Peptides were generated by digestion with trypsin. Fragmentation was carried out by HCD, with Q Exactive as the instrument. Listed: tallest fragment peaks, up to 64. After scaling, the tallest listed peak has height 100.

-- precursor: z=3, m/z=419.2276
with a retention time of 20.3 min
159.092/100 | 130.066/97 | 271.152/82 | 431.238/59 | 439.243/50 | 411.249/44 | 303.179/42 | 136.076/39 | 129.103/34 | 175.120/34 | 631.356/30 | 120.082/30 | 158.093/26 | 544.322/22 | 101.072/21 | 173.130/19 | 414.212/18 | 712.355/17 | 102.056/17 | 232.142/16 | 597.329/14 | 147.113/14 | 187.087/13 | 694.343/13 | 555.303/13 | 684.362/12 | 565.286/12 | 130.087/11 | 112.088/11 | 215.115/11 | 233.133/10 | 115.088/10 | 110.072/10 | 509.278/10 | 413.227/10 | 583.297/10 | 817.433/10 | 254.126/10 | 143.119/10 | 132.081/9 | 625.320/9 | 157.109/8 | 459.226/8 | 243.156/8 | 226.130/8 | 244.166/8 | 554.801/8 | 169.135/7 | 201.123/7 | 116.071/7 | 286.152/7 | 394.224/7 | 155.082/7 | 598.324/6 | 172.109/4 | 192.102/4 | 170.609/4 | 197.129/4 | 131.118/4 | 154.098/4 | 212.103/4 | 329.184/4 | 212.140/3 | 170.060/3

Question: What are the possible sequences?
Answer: RNPAWSLQAGR
Certainty: confident

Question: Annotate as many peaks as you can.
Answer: 101.072 imm. Q; 112.088 imm. R-17; 157.109 y1-18; 158.093 y1-17; 159.092 imm. W; 173.130 internal SL-28; 175.120 y1; 201.123 internal SL; 212.103 internal NP; 215.115 y2-17; 232.142 y2; 243.156 a2; 254.126 b2-17; 271.152 b2; 286.152 y3-17; 303.179 y3; 329.184 internal SLQ; 411.249 a4; 413.227 b7^2+; 414.212 y4-17; 431.238 y4; 439.243 b4; 544.322 y5; 597.329 a5; 625.320 b5; 631.356 y6; 684.362 a6; 694.343 b6-18; 712.355 b6; 817.433 y7

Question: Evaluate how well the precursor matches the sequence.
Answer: Theoretical m/z 419.2267; mass error +2.2 ppm.